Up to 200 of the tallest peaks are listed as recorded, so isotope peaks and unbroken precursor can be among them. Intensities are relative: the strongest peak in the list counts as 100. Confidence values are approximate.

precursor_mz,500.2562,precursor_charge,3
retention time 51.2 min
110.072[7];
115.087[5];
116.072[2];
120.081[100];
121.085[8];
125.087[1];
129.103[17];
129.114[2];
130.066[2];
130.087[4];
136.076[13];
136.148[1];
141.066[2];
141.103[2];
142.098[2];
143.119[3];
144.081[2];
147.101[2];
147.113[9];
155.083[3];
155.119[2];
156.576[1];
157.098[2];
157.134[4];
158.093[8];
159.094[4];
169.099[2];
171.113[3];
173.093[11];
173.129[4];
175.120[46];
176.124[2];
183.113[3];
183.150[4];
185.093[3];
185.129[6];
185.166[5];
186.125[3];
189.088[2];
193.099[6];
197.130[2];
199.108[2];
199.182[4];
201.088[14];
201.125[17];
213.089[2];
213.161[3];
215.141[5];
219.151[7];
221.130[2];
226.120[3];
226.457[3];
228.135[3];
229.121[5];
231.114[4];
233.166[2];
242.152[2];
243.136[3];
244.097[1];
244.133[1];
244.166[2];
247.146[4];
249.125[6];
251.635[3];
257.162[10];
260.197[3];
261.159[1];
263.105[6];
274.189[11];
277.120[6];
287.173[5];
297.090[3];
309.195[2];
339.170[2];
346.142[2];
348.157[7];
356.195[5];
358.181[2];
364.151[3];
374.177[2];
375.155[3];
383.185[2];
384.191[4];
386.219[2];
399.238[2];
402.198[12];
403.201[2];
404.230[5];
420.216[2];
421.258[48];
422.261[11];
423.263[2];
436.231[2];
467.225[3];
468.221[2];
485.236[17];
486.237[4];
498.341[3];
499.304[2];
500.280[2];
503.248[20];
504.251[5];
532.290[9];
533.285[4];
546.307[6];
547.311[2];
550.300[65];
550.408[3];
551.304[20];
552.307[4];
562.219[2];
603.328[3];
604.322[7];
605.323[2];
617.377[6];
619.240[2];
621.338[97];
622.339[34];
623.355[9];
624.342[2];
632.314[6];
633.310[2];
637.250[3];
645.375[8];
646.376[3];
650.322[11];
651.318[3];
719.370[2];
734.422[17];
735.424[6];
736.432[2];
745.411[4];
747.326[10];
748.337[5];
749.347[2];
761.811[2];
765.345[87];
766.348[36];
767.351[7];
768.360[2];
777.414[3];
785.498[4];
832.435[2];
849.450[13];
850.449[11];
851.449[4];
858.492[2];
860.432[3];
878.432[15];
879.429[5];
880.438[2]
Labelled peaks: 175.12 (y1 +R); 274.19 (y2 +V); 421.26 (y3 +F); 550.30 (y4 +E); 621.34 (y5 +A); 734.42 (y6 +I); 849.45 (y7 +D); 186.13 (b2 +KG); 287.17 (b3 +T); 402.20 (b4 +D); 503.25 (b5 +T); 650.32 (b6 +F); 765.35 (b7 +D); 878.43 (b8 +I); 158.09 (y1-17); 257.16 (y2-17); 404.23 (y3-17); 532.29 (y4-18); 603.33 (y5-18); 169.10 (b2-17); 384.19 (b4-18); 485.24 (b5-18); 157.13 (IA-28 internal); 173.09 (AE-28 internal); 185.13 (IA internal); 201.09 (AE internal); 201.13 (DI-28 internal); 219.15 (FV-28 internal); 221.13 (TF-28 internal); 229.12 (DI internal); 231.11 (TF-18 internal); 247.15 (FV internal); 249.13 (TF internal); 263.11 (FD internal); 277.12 (EF internal); 346.14 (DTF-18 internal); 348.16 (AEF internal); 364.15 (DTF internal); 375.16 (GTDT internal); 120.08 (F immonium); 129.11 (R immonium); 121.09 (F immonium iso1); 176.12 (y1 iso1); 403.20 (b4 iso1); 422.26 (y3 iso1); 423.26 (y3 iso2); 486.24 (b5-18 iso1); 504.25 (b5 iso1); 551.30 (y4 iso1); 552.31 (y4 iso2); 622.34 (y5 iso1); 735.42 (y6 iso1); 736.43 (y6 iso2); 766.35 (b7 iso1); 767.35 (b7 iso2); 768.36 (b7 iso3); 850.45 (y7 iso1); 851.45 (y7 iso2); 879.43 (b8 iso1); 880.44 (b8 iso2)
Likeliest peptide: KGTDTFDIAEFVR - confident, 99%
PTMs: none; Explained intensity: 74%; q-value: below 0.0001; Precursor neutral mass: 1497.747 Da; Order taken from the database: K1-G2

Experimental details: Peptides were generated by digestion with trypsin. Note that fragmentation was by HCD.